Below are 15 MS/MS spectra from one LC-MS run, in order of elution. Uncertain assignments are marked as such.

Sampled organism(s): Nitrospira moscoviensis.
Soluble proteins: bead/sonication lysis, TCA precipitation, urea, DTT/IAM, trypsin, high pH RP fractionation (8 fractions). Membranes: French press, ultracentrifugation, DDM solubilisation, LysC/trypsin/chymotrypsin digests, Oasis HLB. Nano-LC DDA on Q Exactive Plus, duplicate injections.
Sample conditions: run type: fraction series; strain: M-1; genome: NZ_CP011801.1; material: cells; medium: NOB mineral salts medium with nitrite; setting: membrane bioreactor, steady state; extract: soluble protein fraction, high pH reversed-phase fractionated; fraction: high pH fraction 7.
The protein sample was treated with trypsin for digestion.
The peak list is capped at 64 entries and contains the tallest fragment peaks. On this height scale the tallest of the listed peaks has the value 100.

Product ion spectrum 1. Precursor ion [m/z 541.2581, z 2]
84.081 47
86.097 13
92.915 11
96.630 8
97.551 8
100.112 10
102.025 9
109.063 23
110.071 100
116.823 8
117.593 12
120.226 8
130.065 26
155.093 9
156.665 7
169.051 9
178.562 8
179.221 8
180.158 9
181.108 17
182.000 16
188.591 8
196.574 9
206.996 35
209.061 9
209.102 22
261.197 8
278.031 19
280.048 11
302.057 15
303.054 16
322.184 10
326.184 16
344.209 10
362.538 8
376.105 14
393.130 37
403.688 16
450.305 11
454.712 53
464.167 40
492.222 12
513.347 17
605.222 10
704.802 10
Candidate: unknown

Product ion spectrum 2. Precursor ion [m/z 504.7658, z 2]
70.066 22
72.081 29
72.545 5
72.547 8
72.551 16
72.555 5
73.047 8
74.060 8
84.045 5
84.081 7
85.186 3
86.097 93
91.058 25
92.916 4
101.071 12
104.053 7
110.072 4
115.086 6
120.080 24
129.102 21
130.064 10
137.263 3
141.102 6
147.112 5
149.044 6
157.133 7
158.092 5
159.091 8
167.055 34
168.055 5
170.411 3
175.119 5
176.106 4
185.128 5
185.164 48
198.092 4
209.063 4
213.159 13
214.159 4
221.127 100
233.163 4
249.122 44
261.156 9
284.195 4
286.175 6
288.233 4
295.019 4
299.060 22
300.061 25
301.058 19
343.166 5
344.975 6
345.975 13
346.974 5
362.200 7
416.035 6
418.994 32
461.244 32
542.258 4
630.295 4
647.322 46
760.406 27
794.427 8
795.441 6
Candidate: TFIWTQGR
Certainty: 80%
Alternatives: none
Identified fragments:
70.066 22 unassigned
72.081 29 unassigned
72.545 5 unassigned
72.547 8 unassigned
72.551 16 unassigned
72.555 5 unassigned
73.047 8 unassigned
74.060 8 a1
84.045 5 Q-NH3 immonium
84.081 7 unassigned
85.186 3 unassigned
86.097 93 L/I immonium
91.058 25 unassigned
92.916 4 unassigned
101.071 12 Q immonium
104.053 7 unassigned
110.072 4 unassigned
115.086 6 unassigned
120.080 24 F immonium
129.102 21 unassigned
130.064 10 unassigned
137.263 3 unassigned
141.102 6 unassigned
147.112 5 unassigned
149.044 6 unassigned
157.133 7 unassigned
158.092 5 y1-NH3
159.091 8 W immonium
167.055 34 unassigned
168.055 5 unassigned
170.411 3 unassigned
175.119 5 y1
176.106 4 unassigned
185.128 5 unassigned
185.164 48 unassigned
198.092 4 unassigned
209.063 4 unassigned
213.159 13 unassigned
214.159 4 unassigned
221.127 100 a2
233.163 4 int(FI-CO)
249.122 44 b2
261.156 9 int(FI)
284.195 4 unassigned
286.175 6 unassigned
288.233 4 unassigned
295.019 4 unassigned
299.060 22 unassigned
300.061 25 unassigned
301.058 19 unassigned
343.166 5 unassigned
344.975 6 unassigned
345.975 13 unassigned
346.974 5 unassigned
362.200 7 unassigned
416.035 6 unassigned
418.994 32 unassigned
461.244 32 y4
542.258 4 unassigned
630.295 4 y5-NH3
647.322 46 y5
760.406 27 y6
794.427 8 unassigned
795.441 6 unassigned

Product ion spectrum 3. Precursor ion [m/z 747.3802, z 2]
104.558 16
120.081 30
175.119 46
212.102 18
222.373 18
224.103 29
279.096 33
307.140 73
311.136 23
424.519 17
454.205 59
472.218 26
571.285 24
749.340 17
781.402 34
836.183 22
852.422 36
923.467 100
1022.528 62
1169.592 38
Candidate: not identified

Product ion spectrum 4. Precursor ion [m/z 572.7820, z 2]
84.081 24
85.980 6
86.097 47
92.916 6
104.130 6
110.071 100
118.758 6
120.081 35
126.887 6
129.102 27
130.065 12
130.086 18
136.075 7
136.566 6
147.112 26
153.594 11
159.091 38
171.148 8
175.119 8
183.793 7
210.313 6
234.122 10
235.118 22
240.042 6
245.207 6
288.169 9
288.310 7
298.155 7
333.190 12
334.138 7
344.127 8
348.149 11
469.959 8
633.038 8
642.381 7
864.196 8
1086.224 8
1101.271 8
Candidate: HPMDFALWK
Certainty: 40%
Alternatives: none
Identified fragments:
84.081 24 K-NH3 immonium
85.980 6 unassigned
86.097 47 L/I immonium
92.916 6 unassigned
104.130 6 unassigned
110.071 100 H immonium
118.758 6 unassigned
120.081 35 F immonium
126.887 6 unassigned
129.102 27 y1-H2O
130.065 12 unassigned
130.086 18 y1-NH3
136.075 7 unassigned
136.566 6 unassigned
147.112 26 y1
153.594 11 unassigned
159.091 38 W immonium
171.148 8 unassigned
175.119 8 unassigned
183.793 7 unassigned
210.313 6 unassigned
234.122 10 unassigned
235.118 22 b2
240.042 6 unassigned
245.207 6 unassigned
288.169 9 unassigned
288.310 7 unassigned
298.155 7 unassigned
333.190 12 y2
334.138 7 int(DFA)
344.127 8 int(PMD)
348.149 11 b3-H2O
469.959 8 unassigned
633.038 8 unassigned
642.381 7 unassigned
864.196 8 unassigned
1086.224 8 unassigned
1101.271 8 unassigned

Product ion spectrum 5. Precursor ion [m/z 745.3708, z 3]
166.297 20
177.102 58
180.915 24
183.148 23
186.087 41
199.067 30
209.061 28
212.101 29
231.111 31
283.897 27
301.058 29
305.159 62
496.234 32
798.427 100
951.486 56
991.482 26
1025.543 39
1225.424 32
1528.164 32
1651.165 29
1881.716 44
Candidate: GAGFPGEGTNLAHNLPLMANPR
Certainty: 60%
Alternatives: none
Identified fragments:
166.297 20 unassigned
177.102 58 unassigned
180.915 24 unassigned
183.148 23 unassigned
186.087 41 b3
199.067 30 unassigned
209.061 28 unassigned
212.101 29 unassigned
231.111 31 unassigned
283.897 27 unassigned
301.058 29 unassigned
305.159 62 unassigned
496.234 32 unassigned
798.427 100 y7
951.486 56 y18(2+)
991.482 26 unassigned
1025.543 39 y9
1225.424 32 unassigned
1528.164 32 unassigned
1651.165 29 unassigned
1881.716 44 unassigned

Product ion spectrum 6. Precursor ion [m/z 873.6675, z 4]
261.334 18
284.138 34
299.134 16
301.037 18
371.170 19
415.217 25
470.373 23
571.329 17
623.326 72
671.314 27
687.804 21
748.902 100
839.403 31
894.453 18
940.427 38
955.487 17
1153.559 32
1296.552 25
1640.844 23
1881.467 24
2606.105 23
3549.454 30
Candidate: none found

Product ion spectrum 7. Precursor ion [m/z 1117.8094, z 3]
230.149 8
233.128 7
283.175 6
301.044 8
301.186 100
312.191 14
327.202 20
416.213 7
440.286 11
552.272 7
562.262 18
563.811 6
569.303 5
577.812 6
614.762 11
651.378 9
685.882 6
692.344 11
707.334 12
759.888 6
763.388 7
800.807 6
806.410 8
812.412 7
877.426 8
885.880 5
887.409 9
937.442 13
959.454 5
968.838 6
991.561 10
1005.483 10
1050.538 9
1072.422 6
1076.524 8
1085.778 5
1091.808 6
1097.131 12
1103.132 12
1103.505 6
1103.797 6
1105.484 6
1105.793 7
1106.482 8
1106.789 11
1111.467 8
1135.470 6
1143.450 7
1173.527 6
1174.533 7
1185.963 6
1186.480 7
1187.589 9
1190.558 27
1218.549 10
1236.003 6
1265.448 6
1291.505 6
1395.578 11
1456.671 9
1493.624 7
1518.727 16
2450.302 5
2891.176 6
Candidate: unidentified
A peptide near this m/z would explain some peaks: LPTKPNPSGVYIMFEGTPYAHLMVYQDPGK (3+), giving 301.186 [y3]; 312.191 [b3]; 416.213 [y4]; 440.286 [b4]; 651.378 [b6]; 707.334 [y6]; 806.410 [y7]; 937.442 [y8]; 991.561 [b10]; 1187.589 [y10]

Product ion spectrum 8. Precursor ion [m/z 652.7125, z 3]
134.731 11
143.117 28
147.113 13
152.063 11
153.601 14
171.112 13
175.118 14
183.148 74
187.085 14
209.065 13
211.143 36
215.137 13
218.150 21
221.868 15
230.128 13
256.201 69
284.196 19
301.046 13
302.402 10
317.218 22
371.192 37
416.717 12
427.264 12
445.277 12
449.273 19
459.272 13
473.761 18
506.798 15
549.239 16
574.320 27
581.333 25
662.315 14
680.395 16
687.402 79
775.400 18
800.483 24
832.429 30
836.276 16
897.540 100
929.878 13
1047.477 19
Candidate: unassigned

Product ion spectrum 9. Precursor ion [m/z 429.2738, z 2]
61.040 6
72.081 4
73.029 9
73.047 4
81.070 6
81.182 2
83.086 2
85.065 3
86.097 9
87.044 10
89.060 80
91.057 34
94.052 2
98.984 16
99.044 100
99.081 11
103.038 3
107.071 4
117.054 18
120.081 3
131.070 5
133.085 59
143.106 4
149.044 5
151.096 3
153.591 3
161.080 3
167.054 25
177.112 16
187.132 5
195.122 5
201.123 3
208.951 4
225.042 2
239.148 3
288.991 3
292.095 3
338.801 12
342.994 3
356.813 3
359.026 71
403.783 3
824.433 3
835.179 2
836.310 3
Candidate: no confident match

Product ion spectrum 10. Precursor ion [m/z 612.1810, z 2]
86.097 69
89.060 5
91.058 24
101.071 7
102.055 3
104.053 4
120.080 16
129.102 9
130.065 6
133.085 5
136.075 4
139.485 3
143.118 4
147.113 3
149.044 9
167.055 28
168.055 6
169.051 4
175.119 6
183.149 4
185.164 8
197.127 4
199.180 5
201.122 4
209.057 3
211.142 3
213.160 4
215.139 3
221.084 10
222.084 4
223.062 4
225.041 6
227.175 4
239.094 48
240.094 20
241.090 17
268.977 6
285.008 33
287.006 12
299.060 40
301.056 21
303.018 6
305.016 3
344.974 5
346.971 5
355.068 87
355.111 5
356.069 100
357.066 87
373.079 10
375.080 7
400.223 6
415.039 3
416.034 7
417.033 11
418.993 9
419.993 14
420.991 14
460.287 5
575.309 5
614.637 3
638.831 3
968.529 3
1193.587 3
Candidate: unassigned

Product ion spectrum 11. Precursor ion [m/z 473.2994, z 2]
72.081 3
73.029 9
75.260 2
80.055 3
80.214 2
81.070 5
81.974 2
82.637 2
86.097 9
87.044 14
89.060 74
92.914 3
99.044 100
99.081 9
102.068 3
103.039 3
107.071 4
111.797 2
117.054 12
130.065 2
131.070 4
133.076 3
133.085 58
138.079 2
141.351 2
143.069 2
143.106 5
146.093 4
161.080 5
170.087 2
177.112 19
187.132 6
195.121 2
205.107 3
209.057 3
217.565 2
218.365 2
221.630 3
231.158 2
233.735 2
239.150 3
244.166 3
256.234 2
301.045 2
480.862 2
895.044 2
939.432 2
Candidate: unknown

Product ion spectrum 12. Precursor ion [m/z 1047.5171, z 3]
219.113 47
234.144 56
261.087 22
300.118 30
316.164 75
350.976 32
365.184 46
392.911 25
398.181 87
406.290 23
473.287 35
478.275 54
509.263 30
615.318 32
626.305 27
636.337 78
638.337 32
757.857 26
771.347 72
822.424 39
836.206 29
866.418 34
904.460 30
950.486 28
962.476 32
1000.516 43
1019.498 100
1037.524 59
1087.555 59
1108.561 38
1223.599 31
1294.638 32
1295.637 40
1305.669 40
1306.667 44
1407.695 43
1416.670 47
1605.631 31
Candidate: unknown

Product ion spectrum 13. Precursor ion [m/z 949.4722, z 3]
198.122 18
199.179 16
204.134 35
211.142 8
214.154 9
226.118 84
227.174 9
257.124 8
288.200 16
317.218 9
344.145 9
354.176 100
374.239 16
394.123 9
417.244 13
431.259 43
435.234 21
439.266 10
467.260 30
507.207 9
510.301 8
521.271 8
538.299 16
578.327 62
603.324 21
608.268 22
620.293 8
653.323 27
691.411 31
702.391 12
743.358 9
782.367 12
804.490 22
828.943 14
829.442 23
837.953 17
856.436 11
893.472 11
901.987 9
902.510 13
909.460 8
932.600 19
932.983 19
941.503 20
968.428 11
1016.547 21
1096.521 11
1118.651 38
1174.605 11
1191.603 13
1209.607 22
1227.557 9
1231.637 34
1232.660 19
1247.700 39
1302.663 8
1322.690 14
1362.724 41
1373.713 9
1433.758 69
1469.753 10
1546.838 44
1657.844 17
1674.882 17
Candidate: unidentified

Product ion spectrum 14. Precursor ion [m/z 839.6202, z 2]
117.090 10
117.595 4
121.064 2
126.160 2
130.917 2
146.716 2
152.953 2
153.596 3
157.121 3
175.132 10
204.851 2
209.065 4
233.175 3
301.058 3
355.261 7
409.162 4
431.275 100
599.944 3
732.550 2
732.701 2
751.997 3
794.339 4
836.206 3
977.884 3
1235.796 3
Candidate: none found

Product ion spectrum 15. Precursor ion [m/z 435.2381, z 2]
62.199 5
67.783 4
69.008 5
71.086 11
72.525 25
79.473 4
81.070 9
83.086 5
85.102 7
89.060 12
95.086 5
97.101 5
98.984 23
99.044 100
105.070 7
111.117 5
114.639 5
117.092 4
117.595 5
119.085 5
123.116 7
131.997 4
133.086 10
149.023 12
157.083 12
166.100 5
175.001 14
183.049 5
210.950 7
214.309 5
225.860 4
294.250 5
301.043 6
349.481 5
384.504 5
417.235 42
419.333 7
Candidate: unknown